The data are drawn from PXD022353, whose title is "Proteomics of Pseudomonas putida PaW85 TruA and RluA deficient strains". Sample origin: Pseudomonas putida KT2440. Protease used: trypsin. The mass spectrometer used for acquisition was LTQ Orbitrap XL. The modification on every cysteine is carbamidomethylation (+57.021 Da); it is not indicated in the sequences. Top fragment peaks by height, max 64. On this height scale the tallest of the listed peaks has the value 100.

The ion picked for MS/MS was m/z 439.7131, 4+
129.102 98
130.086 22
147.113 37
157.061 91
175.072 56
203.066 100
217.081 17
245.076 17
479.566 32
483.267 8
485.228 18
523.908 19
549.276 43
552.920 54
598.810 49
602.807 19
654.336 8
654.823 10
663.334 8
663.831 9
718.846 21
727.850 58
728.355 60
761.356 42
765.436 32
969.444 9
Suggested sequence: VSDEEVKAHYDQHAK (prob. 0.95); else VSDDEIKAHYDQHAK (prob. 0.05)
Mods: none
Theoretical neutral mass: 1754.8224 Da
Explained intensity: 81%
Backbone bonds with an ion: 10 of 14
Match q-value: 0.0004
Source protein: Periplasmic chaperone PpiD (PP_2304, Q88KI6)
Location: 205-219
Taxon: Pseudomonas putida
Neutral mass: 1754.823 Da
Annotated peaks (top candidate):
129.102 98 y1-H2O
130.086 22 y1-NH3
147.113 37 y1
157.061 91 unassigned
175.072 56 int SD-CO
203.066 100 int SD
217.081 17 int DE-CO
245.076 17 int DE
479.566 32 unassigned
483.267 8 y4
485.228 18 y8++
523.908 19 y13+++
549.276 43 y9++
552.920 54 y14+++
598.810 49 y10++
602.807 19 unassigned
654.336 8 y11-H2O++
654.823 10 y11-NH3++
663.334 8 y11++
663.831 9 y11++ M+1
718.846 21 y12-H2O++
727.850 58 y12++
728.355 60 y12++ M+1
761.356 42 y6
765.436 32 unassigned
969.444 9 y8